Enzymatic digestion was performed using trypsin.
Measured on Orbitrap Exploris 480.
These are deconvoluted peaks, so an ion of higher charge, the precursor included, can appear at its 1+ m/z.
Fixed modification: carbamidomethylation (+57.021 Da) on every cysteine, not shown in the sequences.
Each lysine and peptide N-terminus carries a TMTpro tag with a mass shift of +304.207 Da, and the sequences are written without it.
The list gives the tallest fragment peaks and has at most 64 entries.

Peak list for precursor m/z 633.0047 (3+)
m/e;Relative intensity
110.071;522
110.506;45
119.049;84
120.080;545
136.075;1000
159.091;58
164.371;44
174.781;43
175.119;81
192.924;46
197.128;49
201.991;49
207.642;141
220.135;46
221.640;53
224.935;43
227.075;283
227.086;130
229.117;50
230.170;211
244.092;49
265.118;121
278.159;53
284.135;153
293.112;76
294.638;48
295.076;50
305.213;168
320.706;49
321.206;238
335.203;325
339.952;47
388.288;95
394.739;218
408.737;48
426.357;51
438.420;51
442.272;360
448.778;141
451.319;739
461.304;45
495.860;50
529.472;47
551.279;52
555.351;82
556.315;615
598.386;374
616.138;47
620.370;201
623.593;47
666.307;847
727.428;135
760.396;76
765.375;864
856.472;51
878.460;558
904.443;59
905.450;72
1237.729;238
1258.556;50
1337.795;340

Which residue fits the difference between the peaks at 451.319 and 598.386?
A residue mass of 147.068, that of phenylalanine (F), matches the observed gap of 147.067.

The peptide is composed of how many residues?
10 residues.

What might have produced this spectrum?
MDDVIYEEFK, probability 0.99

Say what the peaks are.
- imm F, 120.080
- imm Y, 136.075
- internal YE-CO, 265.118
- internal YE, 293.112
- tag ion, 305.213
- y1, 451.319
- b2, 551.279
- y2, 598.386
- b3, 666.307
- y3, 727.428
- b4, 765.375
- y4, 856.472
- b5, 878.460

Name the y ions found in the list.
y1, y2, y3 and y4.

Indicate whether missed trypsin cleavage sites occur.
The peptide contains none.

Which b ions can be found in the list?
b2, b3, b4 and b5.

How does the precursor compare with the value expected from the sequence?
The calculated m/z is 633.0018, so the error is +4.6 ppm.